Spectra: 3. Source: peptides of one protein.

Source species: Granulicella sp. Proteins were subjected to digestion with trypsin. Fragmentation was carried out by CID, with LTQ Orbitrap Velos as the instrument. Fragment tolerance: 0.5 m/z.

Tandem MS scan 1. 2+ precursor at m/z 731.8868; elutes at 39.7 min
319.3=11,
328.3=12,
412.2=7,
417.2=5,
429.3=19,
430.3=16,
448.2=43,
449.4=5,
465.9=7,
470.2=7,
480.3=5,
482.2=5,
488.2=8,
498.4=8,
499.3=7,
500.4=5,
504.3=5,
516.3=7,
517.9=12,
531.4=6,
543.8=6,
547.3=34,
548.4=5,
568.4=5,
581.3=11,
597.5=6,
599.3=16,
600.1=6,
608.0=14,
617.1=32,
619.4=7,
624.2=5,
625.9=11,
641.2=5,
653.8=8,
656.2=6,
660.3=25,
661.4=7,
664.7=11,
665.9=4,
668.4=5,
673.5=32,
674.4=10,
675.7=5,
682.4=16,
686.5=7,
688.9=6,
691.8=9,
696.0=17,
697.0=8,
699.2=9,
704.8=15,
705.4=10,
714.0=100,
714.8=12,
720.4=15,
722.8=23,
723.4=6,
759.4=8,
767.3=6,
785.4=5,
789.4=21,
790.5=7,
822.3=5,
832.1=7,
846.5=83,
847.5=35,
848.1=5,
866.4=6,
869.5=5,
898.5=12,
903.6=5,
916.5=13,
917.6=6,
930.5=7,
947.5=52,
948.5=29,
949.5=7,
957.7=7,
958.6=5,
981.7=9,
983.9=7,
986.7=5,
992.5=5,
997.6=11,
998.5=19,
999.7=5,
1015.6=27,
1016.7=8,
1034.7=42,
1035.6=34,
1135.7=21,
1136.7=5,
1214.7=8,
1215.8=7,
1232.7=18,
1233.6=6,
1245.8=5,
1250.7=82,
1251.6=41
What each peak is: 319.3 [y3 +TAK], 448.2 [y4 +E], 547.3 [y5 +V], 660.3 [y6 +I], 789.4 [y7 +E], 846.5 [y8 +G], 947.5 [y9 +T], 1034.7 [y10 +S], 517.9 [y10²⁺], 1135.7 [y11 +T], 1250.7 [y12 +D], 625.9 [y12²⁺], 682.4 [y13²⁺ +L], 328.3 [b3 +VLD], 429.3 [b4 +T], 516.3 [b5 +S], 916.5 [b9], 1015.6 [b10 +V], 1245.8 [b12 +ET], 930.5 [y9-NH3], 498.4 [b5-H2O], 599.3 [b6-H2O], 785.4 [b8-H2O], 898.5 [b9-H2O], 997.6 [b10-H2O], 722.8 [p-H2O²⁺], 449.4 [y4 13C], 548.4 [y5 13C], 600.1 [b6-H2O 13C], 661.4 [y6 13C], 790.5 [y7 13C], 847.5 [y8 13C], 917.6 [b9 13C], 948.5 [y9 13C], 1016.7 [b10 13C], 1035.6 [y10 13C], 1136.7 [y11 13C], 1251.6 [y12 13C]
Putative peptide: VLDTSTGEIVETAK
Confidence in the match: 0.99
Next best: none close

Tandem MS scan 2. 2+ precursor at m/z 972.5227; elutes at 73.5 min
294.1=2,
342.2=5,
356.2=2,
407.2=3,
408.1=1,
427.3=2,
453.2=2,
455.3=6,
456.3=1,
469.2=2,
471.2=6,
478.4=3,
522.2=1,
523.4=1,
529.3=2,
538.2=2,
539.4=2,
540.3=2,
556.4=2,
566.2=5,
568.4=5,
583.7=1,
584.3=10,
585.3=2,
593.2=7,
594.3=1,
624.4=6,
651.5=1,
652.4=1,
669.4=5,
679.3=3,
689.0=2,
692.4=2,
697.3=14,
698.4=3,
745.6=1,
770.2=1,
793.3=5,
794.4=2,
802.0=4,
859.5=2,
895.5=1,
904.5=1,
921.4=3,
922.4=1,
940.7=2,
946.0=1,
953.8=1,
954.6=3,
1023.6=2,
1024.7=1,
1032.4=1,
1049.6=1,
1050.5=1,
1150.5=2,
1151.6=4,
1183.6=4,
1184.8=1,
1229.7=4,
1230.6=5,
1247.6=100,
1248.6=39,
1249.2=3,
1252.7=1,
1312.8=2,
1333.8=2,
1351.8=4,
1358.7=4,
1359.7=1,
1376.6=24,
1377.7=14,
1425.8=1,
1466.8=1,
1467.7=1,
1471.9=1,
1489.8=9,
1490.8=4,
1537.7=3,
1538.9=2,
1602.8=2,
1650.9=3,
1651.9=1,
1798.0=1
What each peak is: 294.1 [y2 +M(ox)K], 407.2 [y3 +L], 478.4 [y4 +A], 593.2 [y5 +D], 692.4 [y6 +V], 793.3 [y7 +T], 921.4 [y8 +Q], 1247.6 [y11 +PTQ], 624.4 [y11²⁺], 1376.6 [y12 +E], 1489.8 [y13 +L], 802.0 [y14²⁺ +I], 342.2 [b3 +LID], 455.3 [b4 +I], 568.4 [b5 +L], 697.3 [b6 +E], 895.5 [b8 +PT], 1023.6 [b9 +Q], 1151.6 [b10 +Q], 1351.8 [b12 +TV], 1537.7 [b14 +DA], 1650.9 [b15 +L], 1229.7 [y11-H2O], 1230.6 [y11-NH3], 1358.7 [y12-H2O], 679.3 [b6-H2O], 1333.8 [b12-H2O], 540.3 [a5], 669.4 [a6], 408.1 [y3 13C], 456.3 [b4 13C], 594.3 [y5 13C], 698.4 [b6 13C], 922.4 [y8 13C], 1024.7 [b9 13C], 1248.6 [y11 13C], 1377.7 [y12 13C], 1490.8 [y13 13C], 1538.9 [b14 13C], 1651.9 [b15 13C]
Putative peptide: LIDILEPTQQTVDALM(ox)K
Confidence in the match: 0.99
Next best: none close

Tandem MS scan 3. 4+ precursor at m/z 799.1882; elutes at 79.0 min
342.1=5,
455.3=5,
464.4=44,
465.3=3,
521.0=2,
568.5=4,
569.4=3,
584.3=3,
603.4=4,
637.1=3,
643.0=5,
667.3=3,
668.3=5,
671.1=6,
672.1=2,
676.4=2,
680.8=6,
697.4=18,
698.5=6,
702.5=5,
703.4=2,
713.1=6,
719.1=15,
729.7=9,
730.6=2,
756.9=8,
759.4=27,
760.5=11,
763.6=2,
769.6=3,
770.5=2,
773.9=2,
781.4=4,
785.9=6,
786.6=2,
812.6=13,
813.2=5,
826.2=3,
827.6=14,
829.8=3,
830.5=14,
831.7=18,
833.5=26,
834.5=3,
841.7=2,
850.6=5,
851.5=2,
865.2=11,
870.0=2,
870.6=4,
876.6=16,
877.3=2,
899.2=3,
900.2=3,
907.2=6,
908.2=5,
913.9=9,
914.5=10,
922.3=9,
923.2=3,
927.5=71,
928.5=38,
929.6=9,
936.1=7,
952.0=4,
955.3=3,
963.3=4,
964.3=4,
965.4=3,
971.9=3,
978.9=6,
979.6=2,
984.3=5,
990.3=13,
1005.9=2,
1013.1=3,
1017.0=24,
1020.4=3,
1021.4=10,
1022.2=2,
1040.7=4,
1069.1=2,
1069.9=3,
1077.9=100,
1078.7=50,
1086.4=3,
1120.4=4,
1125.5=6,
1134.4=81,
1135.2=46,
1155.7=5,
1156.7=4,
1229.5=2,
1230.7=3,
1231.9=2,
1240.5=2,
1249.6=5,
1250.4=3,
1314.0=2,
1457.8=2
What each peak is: 603.4 [y5], 702.5 [y6 +V], 759.4 [y7 +G], 830.5 [y8 +A], 927.5 [y9 +P], 464.4 [y9²⁺], 1040.7 [y10 +L], 1155.7 [y11 +D], 922.3 [y17²⁺], 833.5 [y23³⁺], 876.6 [y24³⁺ +E], 990.3 [y27³⁺ +DIL], 342.1 [b3 +LID], 455.3 [b4 +I], 568.5 [b5 +L], 697.4 [b6 +E], 1077.9 [b19²⁺], 1134.4 [b20²⁺ +L], 812.6 [y8-H2O], 913.9 [y25³⁺ or y17-NH3²⁺], 698.5 [b6 13C], 703.4 [y6 13C], 760.5 [y7 13C], 928.5 [y9 13C], 1156.7 [y11 13C]
Putative peptide: LIDILEPTQQTVDALM(ox)KLDLPAGVDVEIK
Confidence in the match: 0.99
Next best: none close

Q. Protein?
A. Small ribosomal subunit protein uS10 (rpsJ, A0A7W7ZB47, Granulicella aggregans).

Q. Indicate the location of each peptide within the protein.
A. VLDTSTGEIVETAK (17-30), LIDILEPTQQTVDALMK (73-89), LIDILEPTQQTVDALMKLDLPAGVDVEIK (73-101).

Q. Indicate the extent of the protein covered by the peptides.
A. 43 out of 105 residues (41%).